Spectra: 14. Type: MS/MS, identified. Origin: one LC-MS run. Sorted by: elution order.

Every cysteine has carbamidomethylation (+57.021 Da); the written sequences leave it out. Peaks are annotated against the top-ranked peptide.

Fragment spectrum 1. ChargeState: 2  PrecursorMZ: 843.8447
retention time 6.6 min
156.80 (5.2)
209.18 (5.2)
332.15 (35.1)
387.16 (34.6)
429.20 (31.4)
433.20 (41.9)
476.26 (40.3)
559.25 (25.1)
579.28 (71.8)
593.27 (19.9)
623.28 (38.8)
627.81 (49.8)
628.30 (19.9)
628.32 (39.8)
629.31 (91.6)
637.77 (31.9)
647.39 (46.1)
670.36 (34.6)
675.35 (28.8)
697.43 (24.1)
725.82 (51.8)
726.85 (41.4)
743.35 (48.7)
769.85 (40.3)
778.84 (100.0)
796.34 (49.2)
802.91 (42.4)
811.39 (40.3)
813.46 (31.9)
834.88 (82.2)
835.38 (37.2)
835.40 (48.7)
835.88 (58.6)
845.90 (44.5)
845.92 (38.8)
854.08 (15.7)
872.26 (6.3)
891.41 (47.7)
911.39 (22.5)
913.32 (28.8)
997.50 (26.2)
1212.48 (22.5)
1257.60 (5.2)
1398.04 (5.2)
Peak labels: p-H2O²⁺ 834.88; y10²⁺ 579.28; y11²⁺ 627.81; b7 796.34; y8 891.41; b4 433.20; b3 332.15; y6 675.35; b8 911.39; b11 1212.48
Top hit: DSETPHEDTEADANR
Confidence: confident
Calculated monoisotopic mass: 1685.6765 Da
Protein: Protein HBT1 (HBT1, Q07653)

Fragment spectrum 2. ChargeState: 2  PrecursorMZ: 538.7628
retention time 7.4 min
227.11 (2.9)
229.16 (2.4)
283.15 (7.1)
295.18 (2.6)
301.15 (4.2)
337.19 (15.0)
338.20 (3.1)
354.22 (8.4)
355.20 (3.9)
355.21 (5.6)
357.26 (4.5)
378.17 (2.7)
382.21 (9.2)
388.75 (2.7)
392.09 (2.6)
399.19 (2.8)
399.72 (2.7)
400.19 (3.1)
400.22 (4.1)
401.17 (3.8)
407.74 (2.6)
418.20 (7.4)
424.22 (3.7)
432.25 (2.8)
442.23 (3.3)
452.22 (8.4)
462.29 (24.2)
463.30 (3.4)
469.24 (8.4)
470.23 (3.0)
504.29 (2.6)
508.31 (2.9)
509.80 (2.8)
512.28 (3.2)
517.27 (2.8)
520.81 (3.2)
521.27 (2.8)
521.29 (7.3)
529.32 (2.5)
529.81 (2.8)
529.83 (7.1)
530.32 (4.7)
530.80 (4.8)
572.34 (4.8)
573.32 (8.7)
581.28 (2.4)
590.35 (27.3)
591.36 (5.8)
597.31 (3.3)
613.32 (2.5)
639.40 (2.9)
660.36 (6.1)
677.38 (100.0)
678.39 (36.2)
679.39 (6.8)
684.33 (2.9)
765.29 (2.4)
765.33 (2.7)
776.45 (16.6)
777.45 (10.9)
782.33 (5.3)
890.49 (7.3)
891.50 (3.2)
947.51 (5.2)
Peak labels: y6 677.38; y6 13C 678.39; y5 590.35; y4 462.29; y7 776.45; b4-H2O 382.21; y5-NH3 573.32; b5-H2O 469.24; y8 890.49; b3-H2O 283.15; y6-NH3 660.36; y5 13C 591.36; y9 947.51; y5-H2O 572.34; y3-H2O 357.26; b3 301.15; b4 400.22; y4 13C 463.30; b6-H2O 597.31; y8 13C 891.50; b7-H2O 684.33
Top hit: EGNVSQSDLK
Confidence: confident
Calculated monoisotopic mass: 1075.5146 Da
Protein: Chitin synthase regulator SKT5 (SKT5, P34226)

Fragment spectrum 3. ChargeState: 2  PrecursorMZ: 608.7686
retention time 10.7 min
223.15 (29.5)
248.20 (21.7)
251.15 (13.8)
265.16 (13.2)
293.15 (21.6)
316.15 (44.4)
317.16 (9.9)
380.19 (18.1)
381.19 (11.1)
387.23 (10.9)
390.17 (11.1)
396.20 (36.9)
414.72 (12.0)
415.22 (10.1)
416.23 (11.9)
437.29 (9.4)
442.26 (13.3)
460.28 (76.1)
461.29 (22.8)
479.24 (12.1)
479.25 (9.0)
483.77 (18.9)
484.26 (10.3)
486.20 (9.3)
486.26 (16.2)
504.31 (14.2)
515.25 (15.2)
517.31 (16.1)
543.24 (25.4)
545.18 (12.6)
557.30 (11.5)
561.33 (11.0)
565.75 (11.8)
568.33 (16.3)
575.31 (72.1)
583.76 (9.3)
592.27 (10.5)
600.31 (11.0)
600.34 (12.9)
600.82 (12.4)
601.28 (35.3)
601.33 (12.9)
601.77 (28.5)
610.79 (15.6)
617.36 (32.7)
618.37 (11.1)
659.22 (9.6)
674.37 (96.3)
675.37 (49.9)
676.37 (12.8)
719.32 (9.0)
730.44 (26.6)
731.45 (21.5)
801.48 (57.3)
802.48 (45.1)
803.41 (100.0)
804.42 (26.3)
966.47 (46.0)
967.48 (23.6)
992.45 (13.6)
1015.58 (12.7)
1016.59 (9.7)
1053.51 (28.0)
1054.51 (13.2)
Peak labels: y7 803.41; y6 674.37; y4 460.28; y5 575.31; y6 13C 675.37; y8 966.47; b3-H2O 396.20; a2 223.15; y9 1053.51; y7 13C 804.42; b4 543.24; y8 13C 967.48; y4 13C 461.29; y2 248.20; y8²⁺ 483.77; a4 515.25; b2 251.15; y4-H2O 442.26; y9 13C 1054.51; y5-H2O 557.30
Top hit: YSYEVDPDTK
Confidence: confident
Calculated monoisotopic mass: 1215.5295 Da
Protein: Periplasmic acid trehalase ATH1 (ATH1, P48016)

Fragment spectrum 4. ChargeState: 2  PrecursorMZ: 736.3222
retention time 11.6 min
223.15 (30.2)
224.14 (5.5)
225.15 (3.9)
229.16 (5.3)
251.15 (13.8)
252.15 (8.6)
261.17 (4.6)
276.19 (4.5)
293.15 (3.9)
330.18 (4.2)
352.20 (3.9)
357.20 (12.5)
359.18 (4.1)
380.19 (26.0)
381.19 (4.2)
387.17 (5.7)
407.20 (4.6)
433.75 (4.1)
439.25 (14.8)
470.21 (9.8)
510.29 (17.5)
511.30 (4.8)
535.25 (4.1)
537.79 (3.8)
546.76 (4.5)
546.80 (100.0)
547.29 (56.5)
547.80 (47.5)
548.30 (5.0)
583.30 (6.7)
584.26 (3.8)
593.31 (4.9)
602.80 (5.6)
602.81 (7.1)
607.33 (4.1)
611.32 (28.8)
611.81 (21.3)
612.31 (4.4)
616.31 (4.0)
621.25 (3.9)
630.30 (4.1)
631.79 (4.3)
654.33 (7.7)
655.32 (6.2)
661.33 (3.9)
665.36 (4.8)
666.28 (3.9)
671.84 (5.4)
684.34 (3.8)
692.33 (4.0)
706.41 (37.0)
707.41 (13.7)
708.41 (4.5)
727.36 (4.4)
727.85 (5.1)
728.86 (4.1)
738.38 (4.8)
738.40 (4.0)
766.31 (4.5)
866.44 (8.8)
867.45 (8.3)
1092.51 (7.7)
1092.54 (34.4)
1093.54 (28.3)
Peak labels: y9²⁺ 546.80; y6 706.41; y9 1092.54; a2 223.15; y10²⁺ 611.32; y9 13C 1093.54; b3 380.19; y4 510.29; y3 439.25; b2 251.15; y6 13C 707.41; y7 866.44; y4 13C 511.30; b6 766.31; y2 276.19; p-H2O²⁺ 727.36; b3 13C 381.19; y7²⁺ 433.75; a3 352.20
Top hit: SYEPECPVAYEK
Confidence: confident
Calculated monoisotopic mass: 1470.6337 Da
Protein: Uncharacterized membrane protein YGL140C (YGL140C, P53120)

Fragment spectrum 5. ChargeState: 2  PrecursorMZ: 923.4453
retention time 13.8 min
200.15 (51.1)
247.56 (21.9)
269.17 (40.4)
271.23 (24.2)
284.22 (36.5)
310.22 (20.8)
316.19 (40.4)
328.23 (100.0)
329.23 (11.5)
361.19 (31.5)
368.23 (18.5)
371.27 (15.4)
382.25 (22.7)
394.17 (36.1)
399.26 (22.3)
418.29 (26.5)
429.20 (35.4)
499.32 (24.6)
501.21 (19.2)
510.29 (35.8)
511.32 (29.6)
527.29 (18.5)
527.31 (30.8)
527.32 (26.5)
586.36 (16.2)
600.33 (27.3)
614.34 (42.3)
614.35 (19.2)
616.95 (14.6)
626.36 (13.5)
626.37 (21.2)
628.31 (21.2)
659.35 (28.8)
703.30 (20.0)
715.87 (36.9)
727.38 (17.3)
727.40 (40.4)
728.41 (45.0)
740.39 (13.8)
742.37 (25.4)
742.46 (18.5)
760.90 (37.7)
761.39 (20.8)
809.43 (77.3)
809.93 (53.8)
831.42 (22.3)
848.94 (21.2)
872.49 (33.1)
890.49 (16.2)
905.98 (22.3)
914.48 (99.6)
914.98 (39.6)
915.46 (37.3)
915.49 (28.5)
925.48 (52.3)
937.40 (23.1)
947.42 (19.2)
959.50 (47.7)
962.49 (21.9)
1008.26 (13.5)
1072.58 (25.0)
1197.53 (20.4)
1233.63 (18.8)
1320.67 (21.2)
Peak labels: b3 328.23; p-H2O²⁺ 914.48; y14²⁺ 809.43; y8 959.50; b6 614.34; y6 727.40; y2 284.22; b5-NH3 510.29; b5 527.31; y4 511.32; y9 1072.58; a5 499.32; b4-NH3 382.25; b4 399.26; y5 626.37; b3-H2O 310.22; a6 586.36; a4 371.27; y10²⁺ 616.95
Top hit: EVVAQSCITMTDLNHK
Confidence: confident
Calculated monoisotopic mass: 1844.8761 Da
Protein: Protein EFR3 (EFR3, Q03653)

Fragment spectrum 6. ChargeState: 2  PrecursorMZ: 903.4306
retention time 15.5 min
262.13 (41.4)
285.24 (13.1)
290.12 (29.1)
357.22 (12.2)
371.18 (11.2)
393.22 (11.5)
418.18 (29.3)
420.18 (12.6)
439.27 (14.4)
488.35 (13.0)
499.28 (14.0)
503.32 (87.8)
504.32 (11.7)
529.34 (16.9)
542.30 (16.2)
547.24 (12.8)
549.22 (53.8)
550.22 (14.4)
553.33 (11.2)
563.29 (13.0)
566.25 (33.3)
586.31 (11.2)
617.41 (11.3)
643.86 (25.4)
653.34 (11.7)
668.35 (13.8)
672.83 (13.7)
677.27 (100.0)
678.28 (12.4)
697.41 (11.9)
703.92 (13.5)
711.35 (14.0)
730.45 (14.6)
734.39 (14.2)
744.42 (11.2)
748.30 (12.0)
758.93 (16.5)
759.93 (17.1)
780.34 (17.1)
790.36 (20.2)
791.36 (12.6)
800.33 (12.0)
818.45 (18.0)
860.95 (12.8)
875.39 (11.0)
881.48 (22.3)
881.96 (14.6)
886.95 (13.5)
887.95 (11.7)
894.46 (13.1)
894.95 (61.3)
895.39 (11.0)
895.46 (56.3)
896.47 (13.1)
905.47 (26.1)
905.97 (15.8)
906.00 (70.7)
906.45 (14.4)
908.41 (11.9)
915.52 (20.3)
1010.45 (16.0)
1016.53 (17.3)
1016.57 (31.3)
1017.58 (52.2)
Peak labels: b5 677.27; y4 503.32; b4 549.22; a2 262.13; y9 1016.57; b3 418.18; b2 290.12; y8 915.52; b6 790.36; y13²⁺ 758.93; y6 730.45; b4 13C 550.22; p-H2O²⁺ 894.46; b6 13C 791.36; b5 13C 678.28; y3-H2O 357.22; y4 13C 504.32
Top hit: CEQMQITNANIQDLK
Confidence: confident
Calculated monoisotopic mass: 1804.8448 Da
Protein: Nucleoporin NUP159 (NUP159, P40477)

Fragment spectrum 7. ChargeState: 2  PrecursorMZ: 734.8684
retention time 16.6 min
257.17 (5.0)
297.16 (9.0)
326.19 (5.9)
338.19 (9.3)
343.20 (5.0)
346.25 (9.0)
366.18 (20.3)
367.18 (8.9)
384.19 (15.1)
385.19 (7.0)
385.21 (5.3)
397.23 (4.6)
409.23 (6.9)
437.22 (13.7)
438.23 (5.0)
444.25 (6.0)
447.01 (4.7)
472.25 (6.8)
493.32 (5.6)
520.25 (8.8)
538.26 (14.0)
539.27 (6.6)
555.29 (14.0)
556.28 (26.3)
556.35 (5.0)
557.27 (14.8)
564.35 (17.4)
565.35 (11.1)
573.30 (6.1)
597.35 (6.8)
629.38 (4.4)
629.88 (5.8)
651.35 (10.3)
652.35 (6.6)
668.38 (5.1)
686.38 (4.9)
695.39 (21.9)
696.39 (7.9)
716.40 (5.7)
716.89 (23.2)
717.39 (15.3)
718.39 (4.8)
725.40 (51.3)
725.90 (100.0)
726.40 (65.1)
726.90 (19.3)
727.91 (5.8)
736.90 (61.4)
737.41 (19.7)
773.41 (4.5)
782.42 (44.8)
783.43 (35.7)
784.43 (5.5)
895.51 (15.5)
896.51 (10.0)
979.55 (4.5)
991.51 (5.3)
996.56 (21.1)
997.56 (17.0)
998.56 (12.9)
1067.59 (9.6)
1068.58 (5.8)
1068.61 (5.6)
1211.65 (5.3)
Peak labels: p-H2O²⁺ 725.40; y8 782.42; b7-NH3 556.28; y7 695.39; y10 996.56; y6 564.35; y10 13C 997.56; y9 895.51; b5-NH3 384.19; b7-H2O 555.29; y9 13C 896.51; y11 1067.59; y4 346.25; b4-NH3 297.16; y7 13C 696.39; b6 472.25; b7 573.30; a6 444.25; y11 13C 1068.58; y5 493.32; y13 1211.65; b8-H2O 668.38; b8 686.38; b9 773.41; y10-NH3 979.55
Top hit: QGAGSATLSMAFAGAK selected as M+1
Confidence: probable
Calculated monoisotopic mass: 1466.7188 Da

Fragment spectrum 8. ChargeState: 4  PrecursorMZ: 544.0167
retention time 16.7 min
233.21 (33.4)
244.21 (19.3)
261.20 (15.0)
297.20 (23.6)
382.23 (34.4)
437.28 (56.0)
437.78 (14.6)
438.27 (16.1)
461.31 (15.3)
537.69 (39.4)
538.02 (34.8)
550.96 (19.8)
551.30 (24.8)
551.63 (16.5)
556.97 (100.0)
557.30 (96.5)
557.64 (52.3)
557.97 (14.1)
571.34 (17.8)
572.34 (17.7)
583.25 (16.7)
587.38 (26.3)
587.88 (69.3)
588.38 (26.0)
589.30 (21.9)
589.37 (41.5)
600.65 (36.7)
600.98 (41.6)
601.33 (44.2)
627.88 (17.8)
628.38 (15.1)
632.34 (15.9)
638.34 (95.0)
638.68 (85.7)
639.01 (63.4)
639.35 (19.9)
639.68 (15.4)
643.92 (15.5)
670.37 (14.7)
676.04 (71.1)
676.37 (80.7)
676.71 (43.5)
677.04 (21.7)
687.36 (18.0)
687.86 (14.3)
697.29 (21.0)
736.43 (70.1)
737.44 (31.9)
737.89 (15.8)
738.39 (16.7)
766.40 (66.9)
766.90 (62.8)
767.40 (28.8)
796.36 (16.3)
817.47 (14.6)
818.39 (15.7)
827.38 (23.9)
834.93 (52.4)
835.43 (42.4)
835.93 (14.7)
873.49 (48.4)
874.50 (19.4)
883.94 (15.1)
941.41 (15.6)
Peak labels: y15³⁺ 557.30; y17³⁺ or b17³⁺ 638.68; y18³⁺ or b18³⁺ 676.37; y6 736.43; y14²⁺ 766.40; y15²⁺ 834.93; y7 873.49; y10²⁺ or b11²⁺ 601.33; y5 589.37; a2 233.21; y6 13C 737.44; y7 13C 874.50; y12²⁺ 687.36; y5-H2O 571.34; y13²⁺ 737.89; y4 461.31; b2 261.20
Top hit: FLLMHGTGDDNVHFQNSLK
Confidence: confident
Calculated monoisotopic mass: 2172.0422 Da
Protein: Dipeptidyl aminopeptidase B (DAP2, P18962)

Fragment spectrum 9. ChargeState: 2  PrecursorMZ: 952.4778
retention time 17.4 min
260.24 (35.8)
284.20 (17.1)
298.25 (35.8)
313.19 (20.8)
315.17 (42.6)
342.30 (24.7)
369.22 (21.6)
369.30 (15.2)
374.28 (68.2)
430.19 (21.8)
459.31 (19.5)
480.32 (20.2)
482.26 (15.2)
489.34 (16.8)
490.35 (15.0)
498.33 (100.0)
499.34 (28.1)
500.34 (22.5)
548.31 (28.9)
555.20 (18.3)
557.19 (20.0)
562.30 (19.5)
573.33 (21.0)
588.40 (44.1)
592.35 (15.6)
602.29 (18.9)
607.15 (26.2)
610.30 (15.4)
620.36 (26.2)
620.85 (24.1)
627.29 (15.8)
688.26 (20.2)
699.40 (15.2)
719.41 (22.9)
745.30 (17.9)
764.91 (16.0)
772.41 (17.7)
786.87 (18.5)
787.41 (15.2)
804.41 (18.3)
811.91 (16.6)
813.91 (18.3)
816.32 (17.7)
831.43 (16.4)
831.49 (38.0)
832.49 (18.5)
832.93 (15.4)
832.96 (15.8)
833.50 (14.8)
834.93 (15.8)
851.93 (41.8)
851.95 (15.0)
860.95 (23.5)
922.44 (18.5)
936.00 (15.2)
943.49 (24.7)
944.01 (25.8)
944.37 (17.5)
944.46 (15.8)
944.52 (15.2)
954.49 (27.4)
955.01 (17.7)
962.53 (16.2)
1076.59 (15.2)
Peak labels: b5 498.33; y3 374.28; y5 588.40; y7 831.49; y2 260.24; b3 298.25; b5 13C 499.34; p-H2O²⁺ 943.49; b4 369.22; b5-H2O 480.32; y7 13C 832.49; y8 962.53; a7 or y6-H2O 699.40; y9 1076.59
Top hit: LALAENDTNMNETLNLK
Confidence: confident
Calculated monoisotopic mass: 1902.9357 Da
Protein: Structural maintenance of chromosomes protein 4 (SMC4, Q12267)

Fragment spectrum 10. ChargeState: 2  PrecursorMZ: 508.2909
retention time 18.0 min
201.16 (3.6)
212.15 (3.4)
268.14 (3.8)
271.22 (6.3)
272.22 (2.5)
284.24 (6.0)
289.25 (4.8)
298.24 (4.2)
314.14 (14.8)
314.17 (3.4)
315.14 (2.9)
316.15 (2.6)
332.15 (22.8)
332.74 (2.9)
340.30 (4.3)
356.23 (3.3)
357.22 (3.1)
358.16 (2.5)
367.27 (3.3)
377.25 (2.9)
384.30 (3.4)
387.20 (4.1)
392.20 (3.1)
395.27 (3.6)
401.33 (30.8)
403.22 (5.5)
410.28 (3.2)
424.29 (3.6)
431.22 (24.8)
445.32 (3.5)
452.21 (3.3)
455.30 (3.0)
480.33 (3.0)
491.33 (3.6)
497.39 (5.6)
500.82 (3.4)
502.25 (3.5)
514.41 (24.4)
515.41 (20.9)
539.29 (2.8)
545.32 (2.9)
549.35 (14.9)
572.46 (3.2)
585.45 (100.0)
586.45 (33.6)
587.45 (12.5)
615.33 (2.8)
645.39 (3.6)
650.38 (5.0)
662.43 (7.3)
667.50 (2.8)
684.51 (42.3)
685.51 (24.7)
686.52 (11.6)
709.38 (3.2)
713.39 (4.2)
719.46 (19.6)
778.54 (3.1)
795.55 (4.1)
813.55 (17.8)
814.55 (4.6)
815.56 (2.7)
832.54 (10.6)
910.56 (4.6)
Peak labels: y5 585.45; y6 684.51; y5 13C 586.45; y3 401.33; b4 431.22; y6 13C 685.51; y4 514.41; b3 332.15; y7 813.55; b3-H2O 314.14; y2-NH3 271.22; y4-NH3 497.39; a4 403.22; y7 13C 814.55; y7-H2O 795.55; b5 502.25; y3-NH3 384.30; b6 615.33; y6-NH3 667.50
Top hit: DSEVAILIR
Confidence: confident
Calculated monoisotopic mass: 1014.5710 Da
Protein: Phospholipase D1 (SPO14, P36126)

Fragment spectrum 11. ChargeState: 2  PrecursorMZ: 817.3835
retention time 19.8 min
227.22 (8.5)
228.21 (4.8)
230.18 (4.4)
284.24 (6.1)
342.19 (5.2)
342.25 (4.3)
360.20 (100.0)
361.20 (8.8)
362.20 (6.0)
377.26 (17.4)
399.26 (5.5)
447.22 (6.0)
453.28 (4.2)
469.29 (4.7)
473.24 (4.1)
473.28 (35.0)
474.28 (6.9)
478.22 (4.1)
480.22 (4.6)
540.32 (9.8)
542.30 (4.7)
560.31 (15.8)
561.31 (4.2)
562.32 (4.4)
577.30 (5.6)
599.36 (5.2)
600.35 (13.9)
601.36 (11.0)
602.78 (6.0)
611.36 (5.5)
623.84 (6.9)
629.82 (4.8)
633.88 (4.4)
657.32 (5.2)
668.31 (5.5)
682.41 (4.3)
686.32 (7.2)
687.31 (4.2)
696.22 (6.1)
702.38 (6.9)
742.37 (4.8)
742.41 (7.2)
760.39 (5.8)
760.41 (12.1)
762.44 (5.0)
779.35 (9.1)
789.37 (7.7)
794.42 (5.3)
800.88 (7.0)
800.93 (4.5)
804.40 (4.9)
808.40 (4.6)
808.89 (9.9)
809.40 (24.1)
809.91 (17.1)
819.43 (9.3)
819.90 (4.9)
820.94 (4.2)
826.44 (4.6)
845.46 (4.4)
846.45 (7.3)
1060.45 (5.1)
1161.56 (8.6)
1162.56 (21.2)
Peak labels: y3 360.20; y4 473.28; y5 560.31; y3 13C 361.20; b11 1161.56; y4 13C 474.28; y3-H2O 342.19; y5-H2O 542.30; p-H2O²⁺ 808.40; y5 13C 561.31
Top hit: GNGYTMEYSASLKGR
Confidence: probable
Calculated monoisotopic mass: 1632.7566 Da

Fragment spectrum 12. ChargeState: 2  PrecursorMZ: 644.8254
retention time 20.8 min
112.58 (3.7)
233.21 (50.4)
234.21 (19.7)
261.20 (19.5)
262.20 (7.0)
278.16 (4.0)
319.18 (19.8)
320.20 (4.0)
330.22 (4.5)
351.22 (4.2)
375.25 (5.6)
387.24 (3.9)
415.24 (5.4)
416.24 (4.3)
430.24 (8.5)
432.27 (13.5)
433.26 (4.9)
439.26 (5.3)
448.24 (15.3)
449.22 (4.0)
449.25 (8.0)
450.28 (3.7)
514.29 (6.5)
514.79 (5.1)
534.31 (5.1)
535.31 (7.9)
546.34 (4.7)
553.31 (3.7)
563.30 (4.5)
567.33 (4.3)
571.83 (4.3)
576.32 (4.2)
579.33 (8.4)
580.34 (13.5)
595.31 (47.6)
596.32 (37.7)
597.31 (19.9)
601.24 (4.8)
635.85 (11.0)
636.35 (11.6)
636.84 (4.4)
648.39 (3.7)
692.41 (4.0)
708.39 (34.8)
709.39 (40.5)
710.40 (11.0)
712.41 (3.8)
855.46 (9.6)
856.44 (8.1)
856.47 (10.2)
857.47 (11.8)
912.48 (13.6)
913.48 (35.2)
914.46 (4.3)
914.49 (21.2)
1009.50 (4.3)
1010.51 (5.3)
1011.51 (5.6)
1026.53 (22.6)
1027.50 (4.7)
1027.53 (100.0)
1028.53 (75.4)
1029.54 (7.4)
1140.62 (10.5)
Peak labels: b8 1027.53; y8 1028.53; a2 233.21; b2 261.20; y7-H2O²⁺ 432.27; p-H2O²⁺ 635.85; y8 13C 1029.54; y3 375.25; y8-NH3 1011.51; y8²⁺ 514.79; b8-H2O 1009.50
Top hit: FLFDDIYLDK
Confidence: probable
Calculated monoisotopic mass: 1287.6387 Da
Protein: Nuclear pore complex subunit (NUP145, A6ZU88)

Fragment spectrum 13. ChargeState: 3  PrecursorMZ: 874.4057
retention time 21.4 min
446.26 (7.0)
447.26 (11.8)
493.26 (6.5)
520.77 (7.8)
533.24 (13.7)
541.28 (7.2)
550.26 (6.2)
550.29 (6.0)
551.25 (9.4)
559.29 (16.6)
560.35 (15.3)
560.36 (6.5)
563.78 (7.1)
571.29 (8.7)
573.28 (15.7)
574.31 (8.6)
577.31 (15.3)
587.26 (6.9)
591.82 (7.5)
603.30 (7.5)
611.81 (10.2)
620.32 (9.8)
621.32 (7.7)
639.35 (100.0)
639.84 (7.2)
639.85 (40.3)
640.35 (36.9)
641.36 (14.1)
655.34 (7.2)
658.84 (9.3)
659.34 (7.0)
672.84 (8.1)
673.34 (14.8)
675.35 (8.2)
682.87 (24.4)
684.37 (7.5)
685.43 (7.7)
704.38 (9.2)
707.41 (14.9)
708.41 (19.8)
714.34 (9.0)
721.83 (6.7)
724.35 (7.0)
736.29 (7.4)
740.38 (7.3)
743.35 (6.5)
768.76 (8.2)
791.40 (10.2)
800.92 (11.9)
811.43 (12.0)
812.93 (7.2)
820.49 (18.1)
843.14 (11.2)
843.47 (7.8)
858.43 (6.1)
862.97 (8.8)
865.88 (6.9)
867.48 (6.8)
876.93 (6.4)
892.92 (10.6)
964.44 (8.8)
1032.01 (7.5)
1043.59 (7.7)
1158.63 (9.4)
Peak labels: y11²⁺ 639.35; y12²⁺ 682.87; y7 820.49; y6 707.41; y15²⁺ 811.43; y4 447.26; b12-H2O²⁺ 620.32; b13²⁺ 672.84; b4 493.26
Top hit: YLDTTSSMTGSLSPCAELFIDGQK
Confidence: probable
Calculated monoisotopic mass: 2620.2037 Da
Protein: Tricalbin-3 (TCB3, Q03640)

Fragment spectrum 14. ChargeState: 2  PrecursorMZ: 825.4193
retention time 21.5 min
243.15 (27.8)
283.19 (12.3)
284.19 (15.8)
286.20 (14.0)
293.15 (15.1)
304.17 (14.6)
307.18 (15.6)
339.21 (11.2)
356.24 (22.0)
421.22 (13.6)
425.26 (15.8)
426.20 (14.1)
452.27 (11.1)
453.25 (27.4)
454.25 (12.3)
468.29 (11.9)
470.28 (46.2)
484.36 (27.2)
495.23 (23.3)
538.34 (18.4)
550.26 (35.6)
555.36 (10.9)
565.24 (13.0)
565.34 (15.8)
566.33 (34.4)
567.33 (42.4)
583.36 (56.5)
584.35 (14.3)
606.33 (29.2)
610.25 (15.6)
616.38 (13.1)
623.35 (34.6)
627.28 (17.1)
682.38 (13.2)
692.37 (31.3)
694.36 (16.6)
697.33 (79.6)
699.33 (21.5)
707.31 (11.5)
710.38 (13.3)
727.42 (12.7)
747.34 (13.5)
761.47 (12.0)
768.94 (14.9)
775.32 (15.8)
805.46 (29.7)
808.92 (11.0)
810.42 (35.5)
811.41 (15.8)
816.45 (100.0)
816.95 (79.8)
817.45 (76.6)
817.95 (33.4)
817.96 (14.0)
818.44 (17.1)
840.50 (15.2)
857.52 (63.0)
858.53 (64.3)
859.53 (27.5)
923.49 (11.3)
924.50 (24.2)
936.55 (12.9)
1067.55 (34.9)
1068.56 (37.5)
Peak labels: p-H2O²⁺ 816.45; y5 697.33; b5 583.36; b4 470.28; y4 550.26; y6 810.42; y9 1067.55; b6-NH3 623.35; b5-NH3 566.33; b2 243.15; b4-NH3 453.25; b3 356.24; b5-H2O 565.34; y6 13C 811.41; y2 307.18; b8 840.50; b5 13C 584.35; y3 421.22; b7-NH3 710.38; b9-NH3 936.55; b7 727.42; y13²⁺ 761.47; y7 923.49; b3-NH3 339.21; b4-H2O 452.27; a5 555.36
Top hit: QNLNLGSIIFENCK
Confidence: confident
Calculated monoisotopic mass: 1648.8243 Da
Protein: Intermembrane lipid transfer protein VPS13 (VPS13, Q07878)

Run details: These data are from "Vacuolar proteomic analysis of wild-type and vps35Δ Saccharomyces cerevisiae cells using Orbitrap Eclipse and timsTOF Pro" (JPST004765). Taxonomy: Saccharomyces cerevisiae. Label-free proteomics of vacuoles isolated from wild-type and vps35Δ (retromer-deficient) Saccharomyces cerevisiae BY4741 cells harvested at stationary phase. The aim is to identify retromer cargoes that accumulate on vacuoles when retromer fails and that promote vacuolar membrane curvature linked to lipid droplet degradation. Sample details: strain: BY4741; material: isolated vacuoles; genotype: vps35 deletion; time: stationary phase. The enzyme used for digestion was trypsin. MS2 resolution: low (0.5 m/z tolerance).